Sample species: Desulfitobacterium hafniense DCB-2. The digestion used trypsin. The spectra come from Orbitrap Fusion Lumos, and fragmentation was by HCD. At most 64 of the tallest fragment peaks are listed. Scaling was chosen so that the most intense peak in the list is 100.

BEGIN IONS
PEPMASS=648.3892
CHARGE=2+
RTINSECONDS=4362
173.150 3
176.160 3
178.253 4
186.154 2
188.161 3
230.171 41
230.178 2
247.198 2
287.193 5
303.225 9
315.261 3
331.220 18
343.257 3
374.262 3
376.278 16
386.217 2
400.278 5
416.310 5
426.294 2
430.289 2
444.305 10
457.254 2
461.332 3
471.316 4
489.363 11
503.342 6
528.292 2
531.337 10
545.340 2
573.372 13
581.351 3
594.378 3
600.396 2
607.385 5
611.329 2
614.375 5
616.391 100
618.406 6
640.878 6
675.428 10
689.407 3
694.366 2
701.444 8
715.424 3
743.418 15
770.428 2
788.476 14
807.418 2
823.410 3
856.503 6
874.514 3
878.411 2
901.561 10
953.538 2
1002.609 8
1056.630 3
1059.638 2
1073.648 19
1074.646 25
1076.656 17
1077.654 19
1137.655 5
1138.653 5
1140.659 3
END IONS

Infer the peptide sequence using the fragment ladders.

Precursor record: m/z 648.3892 | charge 2+ | neutral mass 1294.764 Da.

In the y series, reading runs from the C-terminus and begins at water plus a proton (19.018):
y1 376.278: +357.260 = K(+229.16)
y2 489.363: +113.085 = L/I
y3 618.406: +129.043 = E
Final y -> MH+: 677.37 = a stretch that the mass alone does not identify

b ladder, starting at 1.007 for a proton, read from the N-terminus:
b1 331.220: +330.213 = T with the terminal +229.16
b2 444.305: +113.085 = L/I
b3 531.337: +87.032 = S
b5 807.418: +276.081 = a gap (could be E + M(+15.99), in either order)
Final b -> MH+ less water: 470.34 = a gap (could be K(+229.16) + L/I, in either order)

Across the two ladders, b 531.337 to the complement of y 618.406: 147.04 = M(+15.99)

The matching peptide is (tmt)-TLSM(ox)ELK(tmt); 1294.757 Da is its calculated mass. Note that the steps do not separate L from I.

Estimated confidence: firm, 99%
Peak annotations: 230.171 (whole tag), 303.225 (a1+), 331.220 (b1+), 376.278 (y1+), 416.310 (a2+), 426.294 (b2-H2O+), 444.305 (b2+), 489.363 (y2+), 503.342 (a3+), 531.337 (b3+), 600.396 (y3-H2O+), 614.375 (b4-CH4SO+), 616.391 (prec-CH4SO++), 618.406 (y3+), 701.444 (y4-CH4SO+), 743.418 (b5-CH4SO+), 788.476 (y5-CH4SO+), 807.418 (b5+), 856.503 (b6-CH4SO+), 901.561 (y6-CH4SO+)